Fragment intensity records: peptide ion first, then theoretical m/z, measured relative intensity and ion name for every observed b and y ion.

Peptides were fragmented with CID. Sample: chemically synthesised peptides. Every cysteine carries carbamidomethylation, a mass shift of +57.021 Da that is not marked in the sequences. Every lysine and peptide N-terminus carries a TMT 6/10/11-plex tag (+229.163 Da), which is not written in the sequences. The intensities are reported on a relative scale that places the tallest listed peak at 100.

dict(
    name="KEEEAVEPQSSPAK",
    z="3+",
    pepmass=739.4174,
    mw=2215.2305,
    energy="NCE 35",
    peaks=[(358.739,2,"b_2^2"),(376.276,5,"y_1"),(423.260,2,"b_3^2"),(447.313,2,"y_2"),(472.274,26,"y_7^2"),(487.782,5,"b_4^2"),(523.300,10,"b_5^2"),(536.795,1,"y_8^2"),(544.366,37,"y_3"),(572.834,13,"b_6^2"),(631.398,11,"y_4"),(637.356,100,"b_7^2"),(685.882,10,"b_8^2"),(716.471,1,"b_2"),(718.430,19,"y_5"),(749.911,8,"b_9^2"),(750.891,2,"y_12^2"),(793.427,5,"b_10^2"),(836.943,14,"b_11^2"),(845.513,1,"b_3"),(846.488,2,"y_6"),(920.988,2,"b_13^2"),(943.541,30,"y_7"),(1045.593,2,"b_5"),(1072.584,4,"y_8"),(1144.661,7,"b_6"),(1273.704,23,"b_7")]
)

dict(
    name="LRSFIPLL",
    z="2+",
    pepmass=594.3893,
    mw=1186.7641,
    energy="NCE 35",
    peaks=[(245.186,4,"y_2"),(342.239,26,"y_3"),(343.254,2,"b_1"),(367.232,11,"b_4^2"),(423.266,26,"y_7^2"),(455.323,2,"y_4"),(472.300,90,"b_6^2"),(499.355,2,"b_2"),(528.842,99,"b_7^2"),(586.387,1,"b_3"),(733.456,10,"b_4"),(845.524,9,"y_7"),(846.540,100,"b_5"),(1056.677,6,"b_7")]
)

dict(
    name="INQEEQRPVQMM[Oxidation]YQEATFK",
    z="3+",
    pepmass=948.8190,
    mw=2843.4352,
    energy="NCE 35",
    peaks=[(376.276,67,"y_1"),(523.344,33,"y_2"),(624.392,33,"y_3"),(695.429,67,"y_4"),(714.398,67,"b_4"),(791.914,33,"b_11^2"),(824.472,33,"y_5"),(843.441,100,"b_5"),(859.428,33,"y_12^2"),(1001.508,100,"y_14^2"),(1066.029,33,"y_15^2"),(1075.514,33,"b_15^2"),(1111.033,33,"b_16^2"),(1115.593,33,"y_7"),(1251.601,67,"y_18^2")]
)

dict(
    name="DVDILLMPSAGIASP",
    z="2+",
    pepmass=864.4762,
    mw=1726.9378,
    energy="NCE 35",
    peaks=[(444.266,2,"b_2"),(602.314,1,"y_7"),(672.377,4,"b_4"),(699.367,48,"y_8"),(785.461,6,"b_5"),(830.408,14,"y_9"),(898.545,32,"b_6"),(943.492,2,"y_10"),(1029.585,100,"b_7"),(1056.576,3,"y_11"),(1284.707,4,"b_10"),(1341.729,2,"b_11"),(1454.813,2,"b_12"),(1525.850,2,"b_13")]
)

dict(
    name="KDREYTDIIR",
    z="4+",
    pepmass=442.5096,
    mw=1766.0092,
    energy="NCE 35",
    peaks=[(175.119,9,"y_1"),(286.857,5,"b_3^3"),(288.203,6,"y_2"),(294.218,1,"b_1^2"),(329.871,7,"b_4^3"),(351.731,15,"b_2^2"),(384.226,5,"b_5^3"),(390.716,2,"y_6^2"),(394.203,1,"y_9^3"),(401.287,26,"y_3"),(417.908,4,"b_6^3"),(429.782,4,"b_3^2"),(456.250,100,"b_7^3"),(494.303,19,"b_4^2"),(516.314,12,"y_4"),(531.640,13,"b_9^3"),(533.288,12,"y_8^2"),(575.835,1,"b_5^2"),(590.801,1,"y_9^2"),(617.362,6,"y_5"),(683.872,21,"b_7^2"),(740.414,17,"b_8^2"),(780.425,4,"y_6"),(909.468,1,"y_7")]
)

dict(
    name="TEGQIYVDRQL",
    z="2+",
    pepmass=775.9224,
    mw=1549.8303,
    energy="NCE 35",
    peaks=[(331.218,7,"b_1"),(416.262,75,"y_3"),(460.260,25,"b_2"),(517.282,9,"b_3"),(517.785,4,"y_8^2"),(531.289,10,"y_4"),(546.296,3,"y_9^2"),(610.817,4,"y_10^2"),(630.357,39,"y_5"),(645.341,39,"b_4"),(646.346,100,"b_9^2"),(710.375,40,"b_10^2"),(758.425,63,"b_5"),(793.420,18,"y_6"),(906.504,12,"y_7"),(921.488,39,"b_6"),(1020.556,27,"b_7"),(1034.563,6,"y_8"),(1091.584,39,"y_9"),(1135.583,90,"b_8"),(1220.627,9,"y_10"),(1291.684,4,"b_9")]
)

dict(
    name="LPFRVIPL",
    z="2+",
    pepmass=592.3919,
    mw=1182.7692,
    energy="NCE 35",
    peaks=[(229.155,21,"y_2"),(342.239,2,"y_3"),(343.254,38,"b_1"),(372.742,26,"y_6^2"),(421.776,11,"b_5^2"),(478.318,41,"b_6^2"),(526.845,8,"b_7^2"),(587.375,1,"b_3"),(597.408,2,"y_5"),(744.477,2,"y_6"),(841.529,30,"y_7"),(842.545,100,"b_5"),(955.629,15,"b_6")]
)